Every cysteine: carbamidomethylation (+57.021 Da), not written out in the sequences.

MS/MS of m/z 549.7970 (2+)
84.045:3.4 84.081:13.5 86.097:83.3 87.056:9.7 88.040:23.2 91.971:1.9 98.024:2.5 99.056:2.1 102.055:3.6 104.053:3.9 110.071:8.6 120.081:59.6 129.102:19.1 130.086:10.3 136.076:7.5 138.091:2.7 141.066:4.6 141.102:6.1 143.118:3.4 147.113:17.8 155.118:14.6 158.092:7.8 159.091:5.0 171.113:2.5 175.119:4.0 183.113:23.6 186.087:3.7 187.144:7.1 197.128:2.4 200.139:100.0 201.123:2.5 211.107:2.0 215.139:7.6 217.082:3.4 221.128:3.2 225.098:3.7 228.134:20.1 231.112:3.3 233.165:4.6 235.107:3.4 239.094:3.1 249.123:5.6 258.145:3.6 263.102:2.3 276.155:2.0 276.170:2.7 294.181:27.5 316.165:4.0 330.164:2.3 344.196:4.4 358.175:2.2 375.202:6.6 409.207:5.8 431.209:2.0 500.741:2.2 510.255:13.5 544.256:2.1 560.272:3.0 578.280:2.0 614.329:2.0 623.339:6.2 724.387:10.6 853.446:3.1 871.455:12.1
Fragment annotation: 84.081 = imm. K-NH3 | 86.097 = imm. L/I | 87.056 = a1 | 88.040 = imm. D | 120.081 = imm. F | 129.102 = y1-H2O | 130.086 = y1-NH3 | 147.113 = y1 | 187.144 = internal-TI-CO | 197.128 = internal-TI-H2O | 200.139 = a2 | 211.107 = b2-NH3 | 215.139 = internal-TI | 217.082 = internal-TD | 221.128 = internal-FT-CO | 228.134 = b2 | 231.112 = internal-FT-H2O | 235.107 = internal-DF-CO | 249.123 = internal-FT | 263.102 = internal-DF | 276.170 = y2-H2O | 294.181 = y2 | 330.164 = internal-ITD | 358.175 = b3-NH3 | 375.202 = b3 | 409.207 = y3 | 510.255 = y4 | 623.339 = y5 | 724.387 = y6 | 853.446 = y7-H2O | 871.455 = y7
Sequence: NLFTITDFK [almost certain]
Modified residues: none; Mass error: +3.4 ppm; Bond coverage: 7 of 8; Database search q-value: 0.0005; Measured neutral mass: 1097.579 Da; Order not shown by the fragments: N1-L2

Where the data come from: The proteins underwent trypsin digestion. Instrument used: Q Exactive. Fragmentation used: HCD.